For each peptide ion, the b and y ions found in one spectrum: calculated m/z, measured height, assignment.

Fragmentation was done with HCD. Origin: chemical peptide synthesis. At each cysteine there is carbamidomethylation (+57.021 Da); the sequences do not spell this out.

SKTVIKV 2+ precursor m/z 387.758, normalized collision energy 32
<peaks>
118.086	2500 [y(1)]
216.134	6099 [b(2)]
246.181	10000 [y(2)]
317.182	1400 [b(3)]
329.218	1100 [b(6)(2+)]
344.242	800 [y(6)(2+)]
359.265	3701 [y(3)]
416.250	2300 [b(4)]
458.334	1000 [y(4)]
529.334	1400 [b(5)]
559.381	5200 [y(5)]
657.429	500 [b(6)]
687.476	200 [y(6)]
</peaks>

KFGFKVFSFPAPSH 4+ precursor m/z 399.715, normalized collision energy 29
<peaks>
156.077	9199 [y(1)]
170.584	800 [y(3)(2+)]
243.109	3201 [y(2)]
254.629	3101 [y(5)(2+)]
276.171	600 [b(2)]
333.192	300 [b(3)]
340.162	10000 [y(3)]
411.199	2400 [y(4)]
427.750	600 [b(7)(2+)]
471.266	1100 [b(8)(2+)]
480.261	1200 [b(4)]
508.251	2000 [y(5)]
544.800	2100 [b(9)(2+)]
608.355	400 [b(5)]
707.424	500 [b(6)]
854.492	700 [b(7)]
941.524	500 [b(8)]
</peaks>

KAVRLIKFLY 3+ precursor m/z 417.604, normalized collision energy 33
<peaks>
182.081	10000 [y(1)]
295.165	2700 [y(2)]
299.208	1400 [b(3)]
341.242	500 [b(6)(2+)]
405.290	1000 [b(7)(2+)]
455.309	300 [b(4)]
478.824	2500 [b(8)(2+)]
526.337	800 [y(8)(2+)]
535.366	900 [b(9)(2+)]
561.855	3799 [y(9)(2+)]
568.393	300 [b(5)]
570.329	300 [y(4)]
681.477	7900 [b(6)]
809.572	1801 [b(7)]
952.598	200 [y(7)]
956.640	300 [b(8)]
</peaks>

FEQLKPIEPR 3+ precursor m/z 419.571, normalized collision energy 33
<peaks>
175.119	700 [y(1)]
272.172	6099 [y(2)]
277.118	1100 [b(2)]
306.179	1400 [y(5)(2+)]
370.227	500 [y(6)(2+)]
401.214	800 [y(3)]
405.177	700 [b(3)]
514.298	1000 [y(4)]
555.319	600 [y(9)(2+)]
611.351	10000 [y(5)]
739.446	1600 [y(6)]
852.530	700 [y(7)]
</peaks>

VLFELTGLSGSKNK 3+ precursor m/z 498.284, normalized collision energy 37
<peaks>
131.081	200 [y(2)(2+)]
147.113	1300 [y(1)]
213.160	4700 [b(2)]
261.156	5200 [y(2)]
310.672	1100 [y(6)(2+)]
367.214	400 [y(7)(2+)]
389.251	1700 [y(3)]
395.725	800 [y(8)(2+)]
446.248	2100 [y(9)(2+)]
476.283	1400 [y(4)]
502.790	1400 [y(10)(2+)]
533.304	3501 [y(5)]
567.312	300 [y(11)(2+)]
620.336	9399 [y(6)]
640.846	800 [y(12)(2+)]
733.420	2000 [y(7)]
790.442	7598 [y(8)]
891.489	10000 [y(9)]
1004.573	5000 [y(10)]
1133.616	1400 [y(11)]
</peaks>

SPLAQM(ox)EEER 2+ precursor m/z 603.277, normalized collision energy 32
<peaks>
175.119	1200 [y(1)]
185.092	5601 [b(2)]
298.176	4299 [b(3)]
304.162	2000 [y(2)]
369.213	2400 [b(4)]
419.174	600 [y(6)(2+)]
433.204	800 [y(3)]
454.693	500 [y(7)(2+)]
497.272	600 [b(5)]
511.235	700 [y(8)(2+)]
559.761	5898 [y(9)(2+)]
562.247	1600 [y(4)]
644.307	200 [b(6)]
709.282	3000 [y(5)]
773.350	3999 [b(7)]
837.341	4800 [y(6)]
908.378	10000 [y(7)]
1021.462	4199 [y(8)]
1031.435	300 [b(9)]
1118.515	200 [y(9)]
</peaks>

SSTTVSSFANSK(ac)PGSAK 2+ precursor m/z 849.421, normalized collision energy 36
<peaks>
147.113	400 [y(1)]
175.071	900 [b(2)]
218.150	500 [y(2)]
305.182	400 [y(3)]
362.203	400 [y(4)]
377.167	200 [b(4)]
459.256	10000 [y(5)]
629.362	700 [y(6)]
716.394	700 [y(7)]
830.437	900 [y(8)]
901.474	900 [y(9)]
1048.542	400 [y(10)]
1135.574	500 [y(11)]
1222.606	1700 [y(12)]
1321.675	200 [y(13)]
</peaks>

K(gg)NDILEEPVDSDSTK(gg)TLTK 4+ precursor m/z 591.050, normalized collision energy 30
<peaks>
147.113	800 [y(1)]
248.160	1000 [y(2)]
349.695	100 [b(5)(2+)]
357.188	400 [b(2)]
361.245	500 [y(3)]
414.217	200 [b(6)(2+)]
446.759	400 [y(7)(2+)]
462.292	1000 [y(4)]
469.244	1500 [y(12)(3+)]
472.215	1899 [b(3)]
504.272	200 [y(8)(2+)]
547.788	400 [y(9)(2+)]
576.798	300 [b(9)(2+)]
585.299	5000 [b(4)]
605.302	900 [y(10)(2+)]
654.836	500 [y(11)(2+)]
698.383	2900 [b(5)]
703.362	10000 [y(12)(2+)]
767.883	400 [y(13)(2+)]
805.478	400 [y(6)]
827.426	1899 [b(6)]
832.405	400 [y(14)(2+)]
888.947	200 [y(15)(2+)]
892.510	1000 [y(7)]
956.468	900 [b(7)]
1007.537	700 [y(8)]
1094.569	800 [y(9)]
1209.596	1801 [y(10)]
1308.664	300 [y(11)]
1405.717	100 [y(12)]
</peaks>

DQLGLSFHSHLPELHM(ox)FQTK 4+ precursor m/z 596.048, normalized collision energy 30
<peaks>
147.113	800 [y(1)]
244.093	10000 [b(2)]
248.160	700 [y(2)]
357.177	800 [b(3)]
404.195	1000 [y(6)(2+)]
460.737	1600 [y(7)(2+)]
523.287	600 [y(4)]
525.258	200 [y(8)(2+)]
540.937	900 [y(13)(3+)]
573.784	4800 [y(9)(2+)]
589.959	700 [y(14)(3+)]
618.970	3000 [y(15)(3+)]
630.326	700 [y(10)(2+)]
656.665	600 [y(16)(3+)]
670.323	1801 [y(5)]
675.672	7002 [y(17)(3+)]
698.856	300 [y(11)(2+)]
713.367	5000 [y(18)(3+)]
742.372	1400 [y(12)(2+)]
807.382	1500 [y(6)]
810.901	1300 [y(13)(2+)]
884.435	700 [y(14)(2+)]
920.466	500 [y(7)]
927.951	1100 [y(15)(2+)]
984.493	300 [y(16)(2+)]
1013.004	300 [y(17)(2+)]
1146.561	1300 [y(9)]
</peaks>

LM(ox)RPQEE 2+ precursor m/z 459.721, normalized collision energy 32
<peaks>
148.060	3999 [y(1)]
261.127	1100 [b(2)]
277.103	400 [y(2)]
321.673	2300 [b(5)(2+)]
386.195	1100 [b(6)(2+)]
417.228	2300 [b(3)]
502.214	1600 [y(4)]
642.339	3899 [b(5)]
658.315	10000 [y(5)]
771.382	1899 [b(6)]
805.351	8198 [y(6)]
</peaks>

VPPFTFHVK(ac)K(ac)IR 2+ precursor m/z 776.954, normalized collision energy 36
<peaks>
175.119	1801 [y(1)]
197.128	1700 [b(2)]
288.203	400 [y(2)]
432.774	700 [y(6)(2+)]
458.309	700 [y(3)]
556.832	1300 [y(8)(2+)]
628.414	1899 [y(4)]
630.367	600 [y(9)(2+)]
678.893	6299 [y(10)(2+)]
727.419	9102 [y(11)(2+)]
864.541	4800 [y(6)]
1011.610	2600 [y(7)]
1112.657	3101 [y(8)]
1259.726	2600 [y(9)]
1356.779	10000 [y(10)]
</peaks>

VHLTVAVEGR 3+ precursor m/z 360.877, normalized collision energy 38
<peaks>
175.119	4299 [y(1)]
232.140	6201 [y(2)]
237.135	7100 [b(2)]
350.219	3101 [b(3)]
361.183	10000 [y(3)]
451.266	1400 [b(4)]
460.251	2600 [y(4)]
531.289	1400 [y(5)]
550.335	300 [b(5)]
621.372	200 [b(6)]
</peaks>

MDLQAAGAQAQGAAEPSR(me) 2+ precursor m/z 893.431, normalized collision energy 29
<peaks>
189.135	300 [y(1)]
247.075	1600 [b(2)]
360.159	1000 [b(3)]
373.219	5698 [y(3)]
488.217	1100 [b(4)]
502.262	1600 [y(4)]
559.254	2000 [b(5)]
573.299	1300 [y(5)]
630.292	1200 [b(6)]
644.336	600 [y(6)]
687.313	600 [b(7)]
701.358	3701 [y(7)]
713.855	300 [y(15)(2+)]
758.350	1300 [b(8)]
829.416	2800 [y(8)]
886.409	700 [b(9)]
900.453	4900 [y(9)]
957.446	600 [b(10)]
1028.512	4600 [y(10)]
1099.549	2400 [y(11)]
1156.571	10000 [y(12)]
1227.608	7100 [y(13)]
1298.645	5400 [y(14)]
</peaks>

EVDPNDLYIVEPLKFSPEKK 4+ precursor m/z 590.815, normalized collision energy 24
<peaks>
147.113	300 [y(1)]
229.118	800 [b(2)]
275.208	500 [y(2)]
344.145	100 [b(3)]
358.550	100 [y(9)(3+)]
434.587	300 [y(11)(3+)]
472.282	900 [y(12)(3+)]
501.303	300 [y(4)]
526.636	1400 [y(13)(3+)]
537.321	2600 [y(9)(2+)]
555.241	600 [b(5)]
564.331	200 [y(14)(3+)]
588.335	100 [y(5)]
601.843	1700 [y(10)(2+)]
640.687	200 [y(16)(3+)]
651.377	7202 [y(11)(2+)]
670.268	3601 [b(6)]
673.038	8901 [y(17)(3+)]
707.919	8501 [y(12)(2+)]
711.381	3999 [y(18)(3+)]
735.404	300 [y(6)]
783.352	2300 [b(7)]
789.451	10000 [y(13)(2+)]
845.993	500 [y(14)(2+)]
903.506	400 [y(15)(2+)]
946.415	800 [b(8)]
960.527	200 [y(16)(2+)]
1059.499	100 [b(9)]
1073.635	300 [y(9)]
</peaks>